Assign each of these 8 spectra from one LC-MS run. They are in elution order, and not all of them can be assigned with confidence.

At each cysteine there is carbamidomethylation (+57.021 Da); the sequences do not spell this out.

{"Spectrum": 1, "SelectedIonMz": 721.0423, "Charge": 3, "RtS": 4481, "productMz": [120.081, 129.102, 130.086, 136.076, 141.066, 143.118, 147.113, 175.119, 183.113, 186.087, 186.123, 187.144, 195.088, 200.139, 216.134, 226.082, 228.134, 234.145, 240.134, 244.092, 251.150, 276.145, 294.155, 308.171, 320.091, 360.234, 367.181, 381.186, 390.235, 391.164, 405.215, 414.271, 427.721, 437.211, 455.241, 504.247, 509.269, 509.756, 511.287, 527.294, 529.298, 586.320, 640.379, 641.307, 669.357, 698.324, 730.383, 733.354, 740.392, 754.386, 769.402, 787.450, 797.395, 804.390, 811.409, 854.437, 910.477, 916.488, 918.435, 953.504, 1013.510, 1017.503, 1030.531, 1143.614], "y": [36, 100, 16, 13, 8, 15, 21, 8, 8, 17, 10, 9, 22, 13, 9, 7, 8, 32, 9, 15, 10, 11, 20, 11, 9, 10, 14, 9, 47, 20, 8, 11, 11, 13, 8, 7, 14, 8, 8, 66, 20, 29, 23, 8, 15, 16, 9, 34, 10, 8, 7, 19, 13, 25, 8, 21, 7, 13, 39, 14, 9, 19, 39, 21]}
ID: KATLDGM[+15.9949]ANVLNEFLHGVSK as its M+1 isotope [0.99]
Calculated mass: 2159.1045 Da
Cleavages seen: 16 of 19
Identified fragments:
F immonium: 120.081
y1-H2O: 129.102
y1-NH3: 130.086
y1: 147.113
b2-NH3: 183.113
AN internal: 186.087
HG internal: 195.088
b2: 200.139
y2-H2O: 216.134
NE-H2O internal: 226.082
LN internal: 228.134
y2: 234.145
NE internal: 244.092
LH internal: 251.150
HGV internal: 294.155
LHG internal: 308.171
DGM[+15.9949] internal: 320.091
b7²⁺: 367.181
HGVS internal: 381.186
y4: 390.235
b4: 414.271
FLHG internal: 455.241
LNEF internal: 504.247
b5-H2O: 511.287
y5: 527.294
b5: 529.298
b6: 586.320
y6: 640.379
b7-CH4SO: 669.357
b7: 733.354
b8-CH4SO: 740.392
y7: 787.450
b8: 804.390
b9-CH4SO: 854.437
y8: 916.488
b9: 918.435
b10-CH4SO: 953.504
y9-NH3: 1013.510
b10: 1017.503
y9: 1030.531
y10: 1143.614

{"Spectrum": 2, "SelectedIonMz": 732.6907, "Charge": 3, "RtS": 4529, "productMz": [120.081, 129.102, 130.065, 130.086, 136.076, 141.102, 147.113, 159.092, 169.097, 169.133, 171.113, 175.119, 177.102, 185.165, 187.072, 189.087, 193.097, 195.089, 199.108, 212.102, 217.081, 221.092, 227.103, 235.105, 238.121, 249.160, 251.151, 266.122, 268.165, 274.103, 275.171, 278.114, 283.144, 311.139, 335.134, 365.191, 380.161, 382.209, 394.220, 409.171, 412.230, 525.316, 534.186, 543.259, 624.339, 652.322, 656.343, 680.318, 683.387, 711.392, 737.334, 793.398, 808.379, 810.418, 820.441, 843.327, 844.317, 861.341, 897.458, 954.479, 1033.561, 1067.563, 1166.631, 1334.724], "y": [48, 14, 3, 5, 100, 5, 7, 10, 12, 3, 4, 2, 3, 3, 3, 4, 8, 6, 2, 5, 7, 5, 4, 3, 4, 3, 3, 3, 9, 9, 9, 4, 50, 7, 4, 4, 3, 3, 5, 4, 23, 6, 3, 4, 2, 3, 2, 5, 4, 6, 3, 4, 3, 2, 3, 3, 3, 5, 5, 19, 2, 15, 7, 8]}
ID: YFSEGYNPAVLGGEWLHGAK as its M+1 isotope [0.99]
Calculated mass: 2194.0484 Da
Cleavages seen: 11 of 19
Identified fragments:
F immonium: 120.081
y1-H2O: 129.102
y1-NH3: 130.086
Y immonium: 136.076
PA-CO internal: 141.102
y1: 147.113
W immonium: 159.092
PA internal: 169.097
AV internal: 171.113
EG internal: 187.072
SE-CO internal: 189.087
GY-CO internal: 193.097
HG internal: 195.089
NP internal: 212.102
SE internal: 217.081
GY internal: 221.092
LH internal: 251.151
HGA internal: 266.122
PAV internal: 268.165
SEG internal: 274.103
y3: 275.171
YN internal: 278.114
a2: 283.144
b2: 311.139
GYN internal: 335.134
b3-H2O: 380.161
NPAV internal: 382.209
y4-H2O: 394.220
y4: 412.230
y5: 525.316
y6: 711.392
b7-H2O: 843.327
b7-NH3: 844.317
b7: 861.341
y8: 897.458
y9: 954.479
y10: 1067.563
y11: 1166.631
y13: 1334.724

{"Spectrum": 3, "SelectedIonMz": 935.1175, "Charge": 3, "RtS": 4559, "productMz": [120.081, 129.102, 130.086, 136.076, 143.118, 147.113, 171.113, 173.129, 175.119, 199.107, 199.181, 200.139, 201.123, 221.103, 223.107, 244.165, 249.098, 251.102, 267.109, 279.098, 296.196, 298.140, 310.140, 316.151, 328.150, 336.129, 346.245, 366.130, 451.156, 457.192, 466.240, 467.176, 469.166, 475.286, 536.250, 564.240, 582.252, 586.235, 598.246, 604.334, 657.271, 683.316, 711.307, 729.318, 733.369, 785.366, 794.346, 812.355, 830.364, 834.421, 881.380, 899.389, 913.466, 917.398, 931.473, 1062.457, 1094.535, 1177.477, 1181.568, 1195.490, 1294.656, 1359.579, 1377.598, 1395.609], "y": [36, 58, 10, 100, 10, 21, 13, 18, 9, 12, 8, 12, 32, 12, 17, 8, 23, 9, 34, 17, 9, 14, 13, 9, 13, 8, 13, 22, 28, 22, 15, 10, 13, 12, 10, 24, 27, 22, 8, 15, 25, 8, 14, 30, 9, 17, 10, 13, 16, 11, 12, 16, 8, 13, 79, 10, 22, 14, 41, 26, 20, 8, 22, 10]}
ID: EHSDLFTSYDLSLLSYPTEEEAKK as its M+1 isotope [0.99]
Calculated mass: 2801.3283 Da
Cleavages seen: 18 of 23
Identified fragments:
F immonium: 120.081
y1-H2O: 129.102
y1-NH3: 130.086
Y immonium: 136.076
y1: 147.113
PT-CO internal: 171.113
LS-CO internal: 173.129
PT internal: 199.107
AK internal: 200.139
LS internal: 201.123
SY-CO internal: 223.107
b2-H2O: 249.098
SY internal: 251.102
b2: 267.109
YD internal: 279.098
SDL-H2O internal: 298.140
PTE-H2O internal: 310.140
SDL internal: 316.151
PTE internal: 328.150
b3-H2O: 336.129
y3: 346.245
SYD internal: 366.130
b4-H2O: 451.156
PTEE internal: 457.192
y8²⁺: 466.240
TSYD internal: 467.176
b4: 469.166
y4: 475.286
b5-H2O: 564.240
b5: 582.252
PTEEE internal: 586.235
b10²⁺: 598.246
y5: 604.334
PTEEEA internal: 657.271
b6-H2O: 711.307
b6: 729.318
y6: 733.369
b7-H2O: 812.355
b7: 830.364
y7: 834.421
b8-H2O: 899.389
y8-H2O: 913.466
b8: 917.398
y8: 931.473
b9-H2O: 1062.457
y9: 1094.535
b10-H2O: 1177.477
y10: 1181.568
b10: 1195.490
y11: 1294.656
b12-H2O: 1377.598
b12: 1395.609

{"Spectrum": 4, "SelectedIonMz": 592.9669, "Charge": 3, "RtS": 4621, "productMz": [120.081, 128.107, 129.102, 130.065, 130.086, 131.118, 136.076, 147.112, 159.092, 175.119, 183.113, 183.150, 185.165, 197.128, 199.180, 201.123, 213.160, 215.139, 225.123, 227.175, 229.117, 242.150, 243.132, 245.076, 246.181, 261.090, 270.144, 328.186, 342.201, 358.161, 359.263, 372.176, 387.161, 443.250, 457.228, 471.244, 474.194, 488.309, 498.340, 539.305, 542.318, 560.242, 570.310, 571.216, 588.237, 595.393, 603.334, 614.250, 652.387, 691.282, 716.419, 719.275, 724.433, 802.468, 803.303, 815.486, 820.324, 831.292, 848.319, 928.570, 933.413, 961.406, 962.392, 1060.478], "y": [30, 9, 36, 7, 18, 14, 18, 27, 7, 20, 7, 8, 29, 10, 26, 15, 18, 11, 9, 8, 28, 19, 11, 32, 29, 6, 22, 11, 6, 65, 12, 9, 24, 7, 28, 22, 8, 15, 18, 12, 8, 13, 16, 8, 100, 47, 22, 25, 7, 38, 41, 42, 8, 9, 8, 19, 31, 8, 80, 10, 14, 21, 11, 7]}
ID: RDDSNMELVLDEIVK as its M+1 isotope [0.99]
Calculated mass: 1774.8771 Da
Cleavages seen: 12 of 14
Identified fragments:
y1-H2O: 129.102
y1-NH3: 130.086
y1: 147.112
y2: 246.181
VLD internal: 328.186
ELV internal: 342.201
LDE internal: 358.161
y3: 359.263
b3: 387.161
VLDE internal: 457.228
LDEI internal: 471.244
b4: 474.194
y4: 488.309
a5: 560.242
b5-NH3: 571.216
b5: 588.237
y5: 603.334
a6: 691.282
y6: 716.419
b6: 719.275
y7: 815.486
a7: 820.324
b7-NH3: 831.292
b7: 848.319
y8: 928.570
a8: 933.413
b8: 961.406
b9: 1060.478

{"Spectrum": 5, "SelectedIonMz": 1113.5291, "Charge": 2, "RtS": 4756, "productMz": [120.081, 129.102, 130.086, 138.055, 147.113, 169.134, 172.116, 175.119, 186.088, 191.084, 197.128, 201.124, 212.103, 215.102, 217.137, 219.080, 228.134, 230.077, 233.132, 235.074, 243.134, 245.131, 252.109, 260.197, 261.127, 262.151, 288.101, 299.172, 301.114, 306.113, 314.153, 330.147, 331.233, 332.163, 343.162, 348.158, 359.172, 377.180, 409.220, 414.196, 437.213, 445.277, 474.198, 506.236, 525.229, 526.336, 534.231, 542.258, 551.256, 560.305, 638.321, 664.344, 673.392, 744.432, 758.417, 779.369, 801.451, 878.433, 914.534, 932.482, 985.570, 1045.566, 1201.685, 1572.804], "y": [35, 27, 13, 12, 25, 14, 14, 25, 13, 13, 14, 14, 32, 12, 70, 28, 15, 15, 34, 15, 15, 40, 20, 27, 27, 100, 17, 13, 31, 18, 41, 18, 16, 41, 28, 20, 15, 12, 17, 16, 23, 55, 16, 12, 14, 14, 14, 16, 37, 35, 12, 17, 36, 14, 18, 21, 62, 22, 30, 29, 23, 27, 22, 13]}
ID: MISMSSVDGANM[+15.9949]ALGALDNALK as its M+1 isotope [0.35] or M[+15.9949]ISMSSVDGANMALGALDNALK as its M+1 isotope [0.30] or MISM[+15.9949]SSVDGANMALGALDNALK as its M+1 isotope [0.15] or MISM[+15.9949]SSVDGAN[+0.9840]MALGALDNALK [0.05]
Identified fragments (best match):
y1-H2O: 129.102
y1-NH3: 130.086
y1: 147.113
a2: 217.137
b2: 245.131
y2: 260.197
SMS-H2O internal: 288.101
NAL internal: 299.172
DNA internal: 301.114
SMS internal: 306.113
b3-H2O: 314.153
y3: 331.233
b3: 332.163
LDN internal: 343.162
ALDN internal: 414.196
y4: 445.277
y5: 560.305
y6: 673.392
y7: 744.432
y8: 801.451
y9: 914.534
y10: 985.570

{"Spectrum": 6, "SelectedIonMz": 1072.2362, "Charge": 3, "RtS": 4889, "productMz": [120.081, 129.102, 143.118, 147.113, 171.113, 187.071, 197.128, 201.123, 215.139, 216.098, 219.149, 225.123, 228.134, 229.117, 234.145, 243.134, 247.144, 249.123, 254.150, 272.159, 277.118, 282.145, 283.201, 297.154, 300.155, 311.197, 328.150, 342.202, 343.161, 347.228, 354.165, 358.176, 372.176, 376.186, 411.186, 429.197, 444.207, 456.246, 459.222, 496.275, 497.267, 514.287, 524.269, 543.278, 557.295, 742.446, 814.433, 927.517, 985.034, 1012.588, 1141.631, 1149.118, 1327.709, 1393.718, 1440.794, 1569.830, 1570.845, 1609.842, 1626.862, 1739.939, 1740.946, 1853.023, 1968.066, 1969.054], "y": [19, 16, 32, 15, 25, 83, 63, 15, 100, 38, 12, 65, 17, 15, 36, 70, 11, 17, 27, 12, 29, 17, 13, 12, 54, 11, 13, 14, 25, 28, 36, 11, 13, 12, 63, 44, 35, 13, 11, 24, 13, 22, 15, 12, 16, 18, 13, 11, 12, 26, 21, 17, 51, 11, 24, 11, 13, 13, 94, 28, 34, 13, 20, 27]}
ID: ELEGIEFVTNIDLIGEIWENRPQAVLSK as its M+2 isotope [0.95] or ELEGIEFVTN[+0.9840]IDLIGEIWENRPQAVLSK as its M+1 isotope [0.05]
Calculated mass: 3211.6765 Da
Cleavages seen: 16 of 27
Identified fragments (best match):
F immonium: 120.081
y1-H2O: 129.102
GI-CO internal: 143.118
y1: 147.113
GI internal: 171.113
EG internal: 187.071
VT internal: 201.123
a2: 215.139
TN internal: 216.098
FV-CO internal: 219.149
b2-H2O: 225.123
NI internal: 228.134
ID internal: 229.117
y2: 234.145
b2: 243.134
FV internal: 247.144
EF-CO internal: 249.123
EF internal: 277.118
LEG-H2O internal: 282.145
PQA internal: 297.154
LEG internal: 300.155
IDL internal: 342.202
NID internal: 343.161
y3: 347.228
b3-H2O: 354.165
EFV-H2O internal: 358.176
b3: 372.176
EFV internal: 376.186
b4-H2O: 411.186
b4: 429.197
TNID internal: 444.207
NIDL internal: 456.246
b5-H2O: 524.269
y7: 742.446
y9: 1012.588
y10: 1141.631
y11: 1327.709
y12: 1440.794
y13: 1569.830
y13 isotope: 1570.845
y14-NH3: 1609.842
y14: 1626.862
y15: 1739.939
y15 isotope: 1740.946
y16: 1853.023
y17: 1968.066
y17 isotope: 1969.054

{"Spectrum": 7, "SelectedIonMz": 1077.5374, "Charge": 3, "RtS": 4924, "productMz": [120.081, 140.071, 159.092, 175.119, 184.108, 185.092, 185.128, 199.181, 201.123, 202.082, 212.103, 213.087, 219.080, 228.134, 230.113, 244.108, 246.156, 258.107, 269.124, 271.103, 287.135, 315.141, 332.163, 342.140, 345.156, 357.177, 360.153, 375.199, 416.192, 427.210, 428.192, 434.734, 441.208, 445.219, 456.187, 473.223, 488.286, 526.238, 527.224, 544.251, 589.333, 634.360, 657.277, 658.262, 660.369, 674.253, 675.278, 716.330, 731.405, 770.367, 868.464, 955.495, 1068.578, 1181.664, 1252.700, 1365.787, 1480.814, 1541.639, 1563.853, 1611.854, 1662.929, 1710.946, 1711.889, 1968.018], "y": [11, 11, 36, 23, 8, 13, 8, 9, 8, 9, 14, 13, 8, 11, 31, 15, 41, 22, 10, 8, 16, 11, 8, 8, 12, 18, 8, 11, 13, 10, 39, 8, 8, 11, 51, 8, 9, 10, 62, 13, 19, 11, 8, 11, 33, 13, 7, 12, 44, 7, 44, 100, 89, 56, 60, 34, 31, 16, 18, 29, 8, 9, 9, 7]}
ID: QTGWAMLASNSVQEVM[+15.9949]DLAIISHAATLEAR as its M+1 isotope [0.50] or QTGWAM[+15.9949]LASNSVQEVMDLAIISHAATLEAR as its M+1 isotope [0.45]
Identified fragments (best match):
W immonium: 159.092
y1: 175.119
LA internal: 185.128
IS internal: 201.123
SN internal: 202.082
b2-H2O: 212.103
b2-NH3: 213.087
VQ internal: 228.134
b2: 230.113
GW internal: 244.108
y2: 246.156
QE internal: 258.107
b3-H2O: 269.124
b3: 287.135
TGW internal: 345.156
VQE internal: 357.177
ASNS internal: 360.153
y3: 375.199
TGWA internal: 416.192
y8²⁺: 434.734
b4-NH3: 456.187
y4: 488.286
b5-H2O: 526.238
b5-NH3: 527.224
b5: 544.251
y5: 589.333
b6-H2O: 657.277
b6-NH3: 658.262
y6: 660.369
y7: 731.405
b7-H2O: 770.367
y8: 868.464
y9: 955.495
y10: 1068.578
y11: 1181.664
y12: 1252.700
y13: 1365.787
y14: 1480.814
y15-CH4SO: 1563.853
y16-CH4SO: 1662.929

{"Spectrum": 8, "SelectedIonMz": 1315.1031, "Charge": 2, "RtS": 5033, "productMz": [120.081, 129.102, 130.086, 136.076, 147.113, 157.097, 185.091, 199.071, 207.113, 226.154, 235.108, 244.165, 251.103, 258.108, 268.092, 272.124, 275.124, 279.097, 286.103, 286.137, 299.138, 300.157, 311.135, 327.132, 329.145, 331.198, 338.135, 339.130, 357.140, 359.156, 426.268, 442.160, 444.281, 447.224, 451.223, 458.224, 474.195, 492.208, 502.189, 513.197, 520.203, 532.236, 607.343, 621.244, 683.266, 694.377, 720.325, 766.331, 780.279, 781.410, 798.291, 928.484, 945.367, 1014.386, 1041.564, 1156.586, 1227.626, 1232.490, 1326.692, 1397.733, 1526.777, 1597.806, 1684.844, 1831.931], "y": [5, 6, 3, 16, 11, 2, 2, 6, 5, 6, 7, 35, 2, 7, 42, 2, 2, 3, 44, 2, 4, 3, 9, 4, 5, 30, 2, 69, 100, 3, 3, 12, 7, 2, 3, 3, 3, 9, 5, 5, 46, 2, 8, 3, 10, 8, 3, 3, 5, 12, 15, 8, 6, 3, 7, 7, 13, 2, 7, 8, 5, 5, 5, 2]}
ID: [+26.0157]-DGSAYYDFSAEAVADLFSSYLSPK [0.90]
Calculated mass: 2628.1908 Da
Precursor mass error: +0.3 ppm
Cleavages seen: 22 of 23
Identified fragments:
F immonium: 120.081
y1-H2O: 129.102
y1-NH3: 130.086
Y immonium: 136.076
y1: 147.113
SP-CO internal: 157.097
SP internal: 185.091
b2: 199.071
AY-CO internal: 207.113
y2-H2O: 226.154
AY internal: 235.108
y2: 244.165
SY internal: 251.103
a3: 258.108
b3-H2O: 268.092
AEA internal: 272.124
YD internal: 279.097
b3: 286.103
YY-CO internal: 299.138
EAV internal: 300.157
YY internal: 327.132
a4: 329.145
y3: 331.198
SSY internal: 338.135
b4-H2O: 339.130
b4: 357.140
SAEA internal: 359.156
y4-H2O: 426.268
YYD internal: 442.160
y4: 444.281
ADLF internal: 447.224
a5: 492.208
b5-H2O: 502.189
AYYD internal: 513.197
b5: 520.203
y5: 607.343
b6: 683.266
y6: 694.377
b7-H2O: 780.279
y7: 781.410
b7: 798.291
y8: 928.484
b8: 945.367
b9-H2O: 1014.386
y9: 1041.564
y10: 1156.586
y11: 1227.626
y12: 1326.692
y13: 1397.733
y14: 1526.777
y15: 1597.806
y16: 1684.844

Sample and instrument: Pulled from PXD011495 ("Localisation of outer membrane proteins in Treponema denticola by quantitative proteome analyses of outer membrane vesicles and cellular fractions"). The sample was taken from Treponema denticola ATCC 35405. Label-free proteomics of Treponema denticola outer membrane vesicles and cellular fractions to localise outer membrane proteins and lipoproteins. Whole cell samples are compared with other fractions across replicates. Sample details: strain: ATCC 35405. Peptides were generated by digestion with trypsin. The spectra were recorded on Q Exactive.